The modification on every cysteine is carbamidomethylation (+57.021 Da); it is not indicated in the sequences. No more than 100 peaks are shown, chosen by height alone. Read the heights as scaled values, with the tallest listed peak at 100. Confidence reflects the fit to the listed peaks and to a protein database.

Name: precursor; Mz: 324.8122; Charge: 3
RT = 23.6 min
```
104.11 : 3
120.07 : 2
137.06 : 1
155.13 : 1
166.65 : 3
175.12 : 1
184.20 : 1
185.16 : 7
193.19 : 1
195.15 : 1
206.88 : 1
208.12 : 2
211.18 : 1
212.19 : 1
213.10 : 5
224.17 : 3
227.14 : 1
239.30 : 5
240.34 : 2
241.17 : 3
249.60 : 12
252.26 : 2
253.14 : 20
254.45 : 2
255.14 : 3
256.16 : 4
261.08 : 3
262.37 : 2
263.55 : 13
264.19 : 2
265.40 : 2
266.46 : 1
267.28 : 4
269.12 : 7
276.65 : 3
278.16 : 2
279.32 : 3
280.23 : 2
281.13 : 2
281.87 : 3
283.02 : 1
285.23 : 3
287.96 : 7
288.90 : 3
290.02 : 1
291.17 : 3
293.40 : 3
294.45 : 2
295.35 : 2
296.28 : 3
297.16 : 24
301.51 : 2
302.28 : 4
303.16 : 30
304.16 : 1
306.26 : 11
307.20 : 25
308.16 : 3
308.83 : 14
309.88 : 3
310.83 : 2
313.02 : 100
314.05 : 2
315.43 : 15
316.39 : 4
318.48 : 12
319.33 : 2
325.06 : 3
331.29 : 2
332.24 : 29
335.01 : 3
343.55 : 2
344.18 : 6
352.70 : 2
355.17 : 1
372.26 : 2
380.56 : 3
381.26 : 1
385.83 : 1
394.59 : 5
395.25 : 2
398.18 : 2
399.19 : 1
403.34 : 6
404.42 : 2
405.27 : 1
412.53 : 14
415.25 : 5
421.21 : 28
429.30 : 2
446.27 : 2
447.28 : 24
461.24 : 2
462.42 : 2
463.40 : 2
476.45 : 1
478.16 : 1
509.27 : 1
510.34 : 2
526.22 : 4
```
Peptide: MHEQDFR[Label:13C(6)15N(4)] (prob. 98%)
Modifications: a heavy SILAC label on R7; Elemental formula: C34[13C]6H59N9[15N]4O13S; Matched intensity: 20%; Source protein: Uncharacterized protein (NWMN_0647, A0A0H3K6N5); Measured neutral mass: 971.415 Da
Identified fragments: 120.07 [Imm-F], 185.16 [y1], 263.55 [b4++], 269.12 [b2], 332.24 [y2], 398.18 [b3], 421.21 [y6++], 447.28 [y3], 526.22 [b4]

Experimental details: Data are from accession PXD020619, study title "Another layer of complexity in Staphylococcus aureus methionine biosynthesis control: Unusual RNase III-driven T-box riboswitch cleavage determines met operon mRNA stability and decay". The biological material was derived from Staphylococcus aureus subsp. aureus str. Newman. Enzymatic digestion was performed using trypsin. How were the ions fragmented? By CID. Low-resolution MS/MS; allow 0.5 m/z on fragment masses.